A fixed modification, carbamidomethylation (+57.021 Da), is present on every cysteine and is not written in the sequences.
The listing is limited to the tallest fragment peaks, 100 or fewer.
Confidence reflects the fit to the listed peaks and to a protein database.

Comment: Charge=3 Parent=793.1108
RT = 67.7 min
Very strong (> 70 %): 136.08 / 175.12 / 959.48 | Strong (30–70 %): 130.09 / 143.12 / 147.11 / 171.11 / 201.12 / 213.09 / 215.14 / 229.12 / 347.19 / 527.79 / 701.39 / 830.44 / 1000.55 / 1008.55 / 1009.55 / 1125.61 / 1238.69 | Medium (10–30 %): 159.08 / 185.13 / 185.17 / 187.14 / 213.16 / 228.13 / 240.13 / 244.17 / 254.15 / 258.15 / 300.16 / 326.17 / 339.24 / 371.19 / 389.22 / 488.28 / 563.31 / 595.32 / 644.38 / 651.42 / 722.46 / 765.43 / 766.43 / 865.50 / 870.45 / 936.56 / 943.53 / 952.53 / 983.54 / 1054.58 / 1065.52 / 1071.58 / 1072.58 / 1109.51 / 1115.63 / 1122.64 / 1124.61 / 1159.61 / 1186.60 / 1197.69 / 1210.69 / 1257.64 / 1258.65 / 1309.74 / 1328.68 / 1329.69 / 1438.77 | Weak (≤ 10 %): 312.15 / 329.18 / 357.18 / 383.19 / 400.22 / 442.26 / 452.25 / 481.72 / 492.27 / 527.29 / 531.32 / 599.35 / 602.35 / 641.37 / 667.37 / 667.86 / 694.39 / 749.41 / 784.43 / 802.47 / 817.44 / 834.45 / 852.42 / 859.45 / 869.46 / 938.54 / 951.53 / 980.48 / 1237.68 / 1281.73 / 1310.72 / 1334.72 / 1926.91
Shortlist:
#1 VAVEAPLKQIAAN(+0.98)AGLEGGVVVDR (98%)
Calculated monoisotopic mass: 2376.3013 Da
Mass error: +3.9 ppm
Explained intensity: 32%
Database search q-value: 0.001
Order not shown by the fragments: V1-A2, E4-Q9, G19-V20, V22-D23
Identified fragments:
175.12  y1
701.39  y7
830.44  y8
171.11  b2
1000.55  y10
143.12  a2
1186.60  y12
300.16  int(AVE)
1258.65  y13 M+1
943.53  y9
651.42  int(PLKQIA)
1054.58  y21++
371.19  int(AVEA)
488.28  y4
1072.58  y11 M+1
1257.64  y13
1071.58  y11
339.24  int(PLK)
936.56  b9
389.22  y3
1329.69  y14 M+1
1328.68  y14
644.38  y6
527.29  y11-H2O++
357.18  int(N(+0.98)AGL)
452.25  b5-H2O

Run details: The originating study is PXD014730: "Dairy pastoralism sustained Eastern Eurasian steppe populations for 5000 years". Sample conditions: organism: Homo sapiens (ancient); material: dental calculus; extract: demineralized, SP3 protein extraction. Protein digestion was performed with trypsin. MS/MS acquired on Q Exactive.